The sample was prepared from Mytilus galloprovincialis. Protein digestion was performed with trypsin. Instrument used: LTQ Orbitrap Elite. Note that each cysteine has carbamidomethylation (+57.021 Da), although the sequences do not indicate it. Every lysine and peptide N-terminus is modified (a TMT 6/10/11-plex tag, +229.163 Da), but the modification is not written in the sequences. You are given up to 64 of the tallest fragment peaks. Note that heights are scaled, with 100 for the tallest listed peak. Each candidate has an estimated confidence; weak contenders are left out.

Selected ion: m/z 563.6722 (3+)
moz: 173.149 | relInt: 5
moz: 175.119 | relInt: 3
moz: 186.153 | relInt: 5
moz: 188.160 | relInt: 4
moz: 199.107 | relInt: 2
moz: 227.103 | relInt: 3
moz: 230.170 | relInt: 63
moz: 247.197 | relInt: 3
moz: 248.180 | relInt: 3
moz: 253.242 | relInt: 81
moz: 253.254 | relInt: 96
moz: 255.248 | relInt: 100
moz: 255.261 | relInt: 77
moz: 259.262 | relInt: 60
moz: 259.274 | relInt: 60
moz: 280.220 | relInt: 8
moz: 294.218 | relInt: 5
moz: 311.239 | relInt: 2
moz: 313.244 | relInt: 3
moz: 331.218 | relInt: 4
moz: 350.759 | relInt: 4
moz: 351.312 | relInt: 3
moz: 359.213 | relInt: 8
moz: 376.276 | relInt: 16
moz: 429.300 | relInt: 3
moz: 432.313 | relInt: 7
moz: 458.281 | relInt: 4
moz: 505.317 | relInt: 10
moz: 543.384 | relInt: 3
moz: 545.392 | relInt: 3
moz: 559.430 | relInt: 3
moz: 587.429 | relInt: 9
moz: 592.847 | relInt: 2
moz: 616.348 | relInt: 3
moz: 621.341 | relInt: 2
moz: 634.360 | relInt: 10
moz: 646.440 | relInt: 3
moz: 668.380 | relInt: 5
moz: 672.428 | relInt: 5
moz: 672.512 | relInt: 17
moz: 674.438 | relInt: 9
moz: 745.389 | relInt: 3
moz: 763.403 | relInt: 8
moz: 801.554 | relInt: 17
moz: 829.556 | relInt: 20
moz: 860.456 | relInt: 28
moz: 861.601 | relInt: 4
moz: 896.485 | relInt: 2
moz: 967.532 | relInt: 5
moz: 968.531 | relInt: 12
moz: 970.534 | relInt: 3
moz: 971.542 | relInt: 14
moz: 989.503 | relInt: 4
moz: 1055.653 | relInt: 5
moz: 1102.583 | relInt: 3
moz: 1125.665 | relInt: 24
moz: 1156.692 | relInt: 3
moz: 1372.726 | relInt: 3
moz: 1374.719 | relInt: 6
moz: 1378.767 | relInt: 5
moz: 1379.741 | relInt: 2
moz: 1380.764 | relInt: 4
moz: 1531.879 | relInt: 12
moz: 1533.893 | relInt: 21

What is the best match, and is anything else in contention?
1. KIEPEEEK: very high

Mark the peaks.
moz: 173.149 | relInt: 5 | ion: ?
moz: 175.119 | relInt: 3 | ion: ?
moz: 186.153 | relInt: 5 | ion: ?
moz: 188.160 | relInt: 4 | ion: ?
moz: 199.107 | relInt: 2 | ion: ?
moz: 227.103 | relInt: 3 | ion: ?
moz: 230.170 | relInt: 63 | ion: intact tag
moz: 247.197 | relInt: 3 | ion: ?
moz: 248.180 | relInt: 3 | ion: ?
moz: 253.242 | relInt: 81 | ion: ?
moz: 253.254 | relInt: 96 | ion: ?
moz: 255.248 | relInt: 100 | ion: ?
moz: 255.261 | relInt: 77 | ion: ?
moz: 259.262 | relInt: 60 | ion: ?
moz: 259.274 | relInt: 60 | ion: ?
moz: 280.220 | relInt: 8 | ion: ?
moz: 294.218 | relInt: 5 | ion: b1++
moz: 311.239 | relInt: 2 | ion: ?
moz: 313.244 | relInt: 3 | ion: ?
moz: 331.218 | relInt: 4 | ion: ?
moz: 350.759 | relInt: 4 | ion: b2++
moz: 351.312 | relInt: 3 | ion: ?
moz: 359.213 | relInt: 8 | ion: ?
moz: 376.276 | relInt: 16 | ion: y1
moz: 429.300 | relInt: 3 | ion: ?
moz: 432.313 | relInt: 7 | ion: ?
moz: 458.281 | relInt: 4 | ion: ?
moz: 505.317 | relInt: 10 | ion: y2
moz: 543.384 | relInt: 3 | ion: ?
moz: 545.392 | relInt: 3 | ion: ?
moz: 559.430 | relInt: 3 | ion: a1
moz: 587.429 | relInt: 9 | ion: b1
moz: 592.847 | relInt: 2 | ion: b6++
moz: 616.348 | relInt: 3 | ion: y3-H2O
moz: 621.341 | relInt: 2 | ion: ?
moz: 634.360 | relInt: 10 | ion: y3
moz: 646.440 | relInt: 3 | ion: ?
moz: 668.380 | relInt: 5 | ion: ?
moz: 672.428 | relInt: 5 | ion: ?
moz: 672.512 | relInt: 17 | ion: a2
moz: 674.438 | relInt: 9 | ion: ?
moz: 745.389 | relInt: 3 | ion: y4-H2O
moz: 763.403 | relInt: 8 | ion: y4
moz: 801.554 | relInt: 17 | ion: a3
moz: 829.556 | relInt: 20 | ion: b3
moz: 860.456 | relInt: 28 | ion: y5
moz: 861.601 | relInt: 4 | ion: ?
moz: 896.485 | relInt: 2 | ion: ?
moz: 967.532 | relInt: 5 | ion: ?
moz: 968.531 | relInt: 12 | ion: ?
moz: 970.534 | relInt: 3 | ion: ?
moz: 971.542 | relInt: 14 | ion: ?
moz: 989.503 | relInt: 4 | ion: y6
moz: 1055.653 | relInt: 5 | ion: b5
moz: 1102.583 | relInt: 3 | ion: y7
moz: 1125.665 | relInt: 24 | ion: ?
moz: 1156.692 | relInt: 3 | ion: ?
moz: 1372.726 | relInt: 3 | ion: ?
moz: 1374.719 | relInt: 6 | ion: ?
moz: 1378.767 | relInt: 5 | ion: ?
moz: 1379.741 | relInt: 2 | ion: ?
moz: 1380.764 | relInt: 4 | ion: ?
moz: 1531.879 | relInt: 12 | ion: ?
moz: 1533.893 | relInt: 21 | ion: ?

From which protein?
Large subunit ribosomal protein L38 (MGAL_10B074760, A0A8B6FLV6), residues 32 to 39.

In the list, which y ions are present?
y1, y2, y3, y4, y5, y6 and y7.